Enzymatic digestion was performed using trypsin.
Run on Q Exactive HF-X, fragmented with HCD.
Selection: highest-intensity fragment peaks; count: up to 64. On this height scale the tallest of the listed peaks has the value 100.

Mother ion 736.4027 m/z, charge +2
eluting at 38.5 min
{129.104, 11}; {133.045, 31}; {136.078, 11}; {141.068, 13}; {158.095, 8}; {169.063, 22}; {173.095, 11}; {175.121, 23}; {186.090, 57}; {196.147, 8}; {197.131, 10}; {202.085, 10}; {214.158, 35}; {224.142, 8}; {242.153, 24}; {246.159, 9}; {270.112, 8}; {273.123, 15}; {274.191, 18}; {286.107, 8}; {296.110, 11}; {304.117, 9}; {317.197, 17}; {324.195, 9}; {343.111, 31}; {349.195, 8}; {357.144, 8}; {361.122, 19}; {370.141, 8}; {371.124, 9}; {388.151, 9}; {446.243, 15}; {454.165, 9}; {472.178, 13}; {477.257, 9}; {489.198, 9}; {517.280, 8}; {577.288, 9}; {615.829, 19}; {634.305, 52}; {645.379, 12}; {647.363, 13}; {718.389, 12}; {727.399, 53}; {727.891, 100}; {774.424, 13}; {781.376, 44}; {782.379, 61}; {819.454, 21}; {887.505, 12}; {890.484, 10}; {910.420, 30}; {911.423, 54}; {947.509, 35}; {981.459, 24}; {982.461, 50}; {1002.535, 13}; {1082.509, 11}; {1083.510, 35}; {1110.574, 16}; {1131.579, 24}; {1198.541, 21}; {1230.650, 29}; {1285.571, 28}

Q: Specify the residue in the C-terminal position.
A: Arginine (R).

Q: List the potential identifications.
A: QIVEDLEKNEVR
Match probability: 99%

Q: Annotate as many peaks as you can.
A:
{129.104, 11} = ?; {133.045, 31} = ?; {136.078, 11} = ?; {141.068, 13} = ?; {158.095, 8} = y(1)-NH3; {169.063, 22} = ?; {173.095, 11} = ?; {175.121, 23} = y(1); {186.090, 57} = ?; {196.147, 8} = ?; {197.131, 10} = ?; {202.085, 10} = ?; {214.158, 35} = a(2); {224.142, 8} = b(2)-H2O; {242.153, 24} = b(2); {246.159, 9} = ?; {270.112, 8} = ?; {273.123, 15} = ?; {274.191, 18} = y(2); {286.107, 8} = ?; {296.110, 11} = ?; {304.117, 9} = ?; {317.197, 17} = ?; {324.195, 9} = b(3)-NH3; {343.111, 31} = ?; {349.195, 8} = ?; {357.144, 8} = ?; {361.122, 19} = ?; {370.141, 8} = ?; {371.124, 9} = ?; {388.151, 9} = ?; {446.243, 15} = ?; {454.165, 9} = ?; {472.178, 13} = ?; {477.257, 9} = ?; {489.198, 9} = ?; {517.280, 8} = y(4); {577.288, 9} = ?; {615.829, 19} = y(10)^2+; {634.305, 52} = ?; {645.379, 12} = y(5); {647.363, 13} = ?; {718.389, 12} = ?; {727.399, 53} = p-H2O^2+; {727.891, 100} = p-NH3^2+; {774.424, 13} = y(6); {781.376, 44} = ?; {782.379, 61} = ?; {819.454, 21} = ?; {887.505, 12} = y(7); {890.484, 10} = ?; {910.420, 30} = ?; {911.423, 54} = ?; {947.509, 35} = ?; {981.459, 24} = ?; {982.461, 50} = ?; {1002.535, 13} = y(8); {1082.509, 11} = ?; {1083.510, 35} = ?; {1110.574, 16} = ?; {1131.579, 24} = y(9); {1198.541, 21} = ?; {1230.650, 29} = y(10); {1285.571, 28} = ?
Probable second peptide in the scan: ANSDTAEFGMEAAR/2 at m/z 735.33, with b(2) 186.090, y(2) 246.159, b(3) 273.123, y(3) 317.197, b(4) 388.151, y(4) 446.243, b(5) 489.198, y(5) 577.288, y(6) 634.305, y(7) 781.376, y(8) 910.420, y(9) 981.459, y(10) 1082.509